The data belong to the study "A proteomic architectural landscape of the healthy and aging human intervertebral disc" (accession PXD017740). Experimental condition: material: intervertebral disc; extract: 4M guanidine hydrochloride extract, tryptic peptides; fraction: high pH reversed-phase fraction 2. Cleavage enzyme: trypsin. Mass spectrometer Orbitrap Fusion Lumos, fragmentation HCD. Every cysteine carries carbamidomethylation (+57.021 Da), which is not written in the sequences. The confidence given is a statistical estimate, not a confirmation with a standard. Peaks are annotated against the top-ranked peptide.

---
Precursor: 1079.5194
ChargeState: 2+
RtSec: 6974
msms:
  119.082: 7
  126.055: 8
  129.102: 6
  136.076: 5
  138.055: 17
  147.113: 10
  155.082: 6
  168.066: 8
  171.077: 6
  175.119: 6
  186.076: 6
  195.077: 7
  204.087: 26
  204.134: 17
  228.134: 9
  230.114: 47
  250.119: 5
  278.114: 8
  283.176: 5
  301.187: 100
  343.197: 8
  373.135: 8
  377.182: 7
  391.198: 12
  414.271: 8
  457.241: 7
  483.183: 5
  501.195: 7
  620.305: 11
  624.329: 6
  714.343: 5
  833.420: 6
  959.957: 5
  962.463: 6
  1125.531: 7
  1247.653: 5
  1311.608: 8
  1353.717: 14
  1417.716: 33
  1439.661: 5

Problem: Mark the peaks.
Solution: 147.113 [y1] | 204.134 [y2] | 301.187 [y3] | 414.271 [y4] | 833.420 [y8] | 962.463 [y9] | 1125.531 [y10] | 1311.608 [y11] | 1439.661 [y12] | 230.114 [b2] | 343.197 [b3] | 457.241 [b4] | 620.305 [b5] | 129.102 [y1-H2O] | 283.176 [y3-H2O] | 155.082 [PG internal] | 228.134 [IN internal] | 250.119 [NY-CO internal] | 278.114 [NY internal] | 377.182 [NYV internal] | 391.198 [INY internal] | 136.076 [immonium Y]

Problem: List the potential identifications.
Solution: TQINYVQWYECGTTIPGK (prob. 0.99)

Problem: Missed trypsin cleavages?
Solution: The peptide contains none.